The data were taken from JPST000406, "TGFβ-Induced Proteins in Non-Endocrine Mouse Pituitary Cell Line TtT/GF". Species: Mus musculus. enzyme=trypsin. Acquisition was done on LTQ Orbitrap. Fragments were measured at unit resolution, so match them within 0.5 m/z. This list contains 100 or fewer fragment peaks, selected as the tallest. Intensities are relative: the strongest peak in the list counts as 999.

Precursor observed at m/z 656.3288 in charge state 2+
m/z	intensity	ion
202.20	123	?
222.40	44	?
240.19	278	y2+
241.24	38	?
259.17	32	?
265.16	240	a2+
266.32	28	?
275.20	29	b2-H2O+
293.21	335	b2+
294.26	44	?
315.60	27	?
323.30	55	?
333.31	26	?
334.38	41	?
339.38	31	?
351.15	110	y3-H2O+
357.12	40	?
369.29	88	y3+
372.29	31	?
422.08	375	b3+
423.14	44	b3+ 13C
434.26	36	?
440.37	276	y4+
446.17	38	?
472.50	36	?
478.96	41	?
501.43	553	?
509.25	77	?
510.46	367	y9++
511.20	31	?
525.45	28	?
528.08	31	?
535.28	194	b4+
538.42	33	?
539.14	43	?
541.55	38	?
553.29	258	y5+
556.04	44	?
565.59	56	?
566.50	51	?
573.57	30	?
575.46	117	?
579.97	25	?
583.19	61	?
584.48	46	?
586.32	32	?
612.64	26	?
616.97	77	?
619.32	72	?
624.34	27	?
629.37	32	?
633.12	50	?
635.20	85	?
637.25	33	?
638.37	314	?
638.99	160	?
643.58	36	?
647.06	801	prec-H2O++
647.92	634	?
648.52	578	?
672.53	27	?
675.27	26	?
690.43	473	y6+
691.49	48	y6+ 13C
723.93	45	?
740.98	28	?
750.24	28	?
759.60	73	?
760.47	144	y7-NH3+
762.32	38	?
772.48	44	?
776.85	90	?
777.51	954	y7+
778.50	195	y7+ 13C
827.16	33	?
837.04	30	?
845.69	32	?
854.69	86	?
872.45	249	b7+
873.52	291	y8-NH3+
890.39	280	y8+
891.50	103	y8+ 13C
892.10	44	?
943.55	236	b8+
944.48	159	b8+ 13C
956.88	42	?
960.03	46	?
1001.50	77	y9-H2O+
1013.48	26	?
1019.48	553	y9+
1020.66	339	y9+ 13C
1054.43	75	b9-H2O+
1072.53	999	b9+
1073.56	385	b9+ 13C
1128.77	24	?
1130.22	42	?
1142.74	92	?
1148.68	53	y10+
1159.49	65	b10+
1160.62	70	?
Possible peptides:
#1 YEELSHLAESK[Label:13C(6)] | high, 99%
Calculated monoisotopic mass: 1310.6450 Da
Mass error: -1.5 ppm
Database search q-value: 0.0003
Taxon: Mus musculus
Observed mass: 1310.643 Da